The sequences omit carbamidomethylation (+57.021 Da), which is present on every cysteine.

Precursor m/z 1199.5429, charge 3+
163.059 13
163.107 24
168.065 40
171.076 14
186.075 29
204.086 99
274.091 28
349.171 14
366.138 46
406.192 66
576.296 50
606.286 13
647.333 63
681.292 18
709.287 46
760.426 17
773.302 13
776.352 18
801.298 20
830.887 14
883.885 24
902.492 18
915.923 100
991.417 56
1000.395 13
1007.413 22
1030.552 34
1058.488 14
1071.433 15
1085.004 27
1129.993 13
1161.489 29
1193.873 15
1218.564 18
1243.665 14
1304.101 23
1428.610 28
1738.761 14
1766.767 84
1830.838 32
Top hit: none found

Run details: The protease here was trypsin. Tandem mass spectra were obtained by HCD.